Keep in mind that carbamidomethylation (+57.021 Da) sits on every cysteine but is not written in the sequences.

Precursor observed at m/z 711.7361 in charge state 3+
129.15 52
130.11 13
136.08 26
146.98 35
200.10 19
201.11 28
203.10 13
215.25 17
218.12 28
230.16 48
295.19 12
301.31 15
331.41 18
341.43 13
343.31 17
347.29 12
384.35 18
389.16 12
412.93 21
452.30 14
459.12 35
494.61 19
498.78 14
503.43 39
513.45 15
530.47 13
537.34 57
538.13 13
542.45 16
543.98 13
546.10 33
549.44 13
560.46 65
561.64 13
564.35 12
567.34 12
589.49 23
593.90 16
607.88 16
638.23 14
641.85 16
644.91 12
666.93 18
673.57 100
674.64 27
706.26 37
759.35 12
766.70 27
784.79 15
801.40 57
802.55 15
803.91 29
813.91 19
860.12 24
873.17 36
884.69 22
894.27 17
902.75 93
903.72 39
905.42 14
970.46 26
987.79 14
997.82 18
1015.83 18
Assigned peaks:
673.57,y6+
560.46,y5+
801.40,y7+
129.15,y1-H2O+
230.16,y4++
503.43,b9++
146.98,y1+
459.12,y4+
218.12,y2+
201.11,y2-NH3+
674.64,y6+ iso1
136.08,Imm-Y
200.10,b2+
666.93,b12++
384.35,b4+
802.55,y7+ iso1
513.45,b5+
561.64,y5+ iso1
295.19,b3-H2O+
What it could be:
1) AKLAEQYNSLLTQITQLAK - very strong, 99%
Elemental formula: C95H161N25O30
Calculated mass: 2132.1841 Da
Precursor mass error: +1.1 ppm
Matched intensity: 41%
Bonds covered: 10 of 18
Protein match: Flagellin (TK0001_4875, A0A2N9AW32)
Residues: 223-241
Protein's organism: Methylorubrum extorquens

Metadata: Taxon: Methylorubrum extorquens PA1. Experimental condition: strain: PA1; material: bacterial cells. Protease for the digest: trypsin. The spectra come from Orbitrap Fusion, and fragmentation was by HCD. Fragment masses are of low resolution, good to about 0.5 m/z.